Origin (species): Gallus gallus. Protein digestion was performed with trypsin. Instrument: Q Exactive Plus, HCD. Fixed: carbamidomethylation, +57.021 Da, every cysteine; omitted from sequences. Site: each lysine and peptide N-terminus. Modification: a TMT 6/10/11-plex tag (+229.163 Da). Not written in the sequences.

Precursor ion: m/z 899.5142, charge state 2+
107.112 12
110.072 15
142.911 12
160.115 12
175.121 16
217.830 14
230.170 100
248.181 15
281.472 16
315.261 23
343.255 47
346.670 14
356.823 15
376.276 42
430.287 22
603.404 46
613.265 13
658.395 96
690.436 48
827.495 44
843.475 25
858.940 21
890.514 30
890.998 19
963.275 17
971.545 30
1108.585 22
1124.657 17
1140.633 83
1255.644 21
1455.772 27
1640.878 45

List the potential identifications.
LSIDGQQHSGGLK
Confidence: 99%
Close rivals: none found

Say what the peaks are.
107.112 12 none
110.072 15 Imm-H
142.911 12 none
160.115 12 none
175.121 16 none
217.830 14 none
230.170 100 intact tag
248.181 15 none
281.472 16 none
315.261 23 a1
343.255 47 b1
346.670 14 none
356.823 15 none
376.276 42 y1
430.287 22 b2
603.404 46 y4
613.265 13 none
658.395 96 b4
690.436 48 y5
827.495 44 y6
843.475 25 b6
858.940 21 none
890.514 30 precursor-H2O^2
890.998 19 precursor-NH3^2
963.275 17 none
971.545 30 b7
1108.585 22 b8
1124.657 17 none
1140.633 83 y9
1255.644 21 none
1455.772 27 y12
1640.878 45 none

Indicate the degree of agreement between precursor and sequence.
Against the calculated m/z of 899.5148, the error is -0.7 ppm.

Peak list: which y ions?
y1, y4, y5, y6, y9 and y12.

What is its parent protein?
Fibrinogen gamma chain (O93568), residues 418 to 430; it is shared, with other genes numbering 1.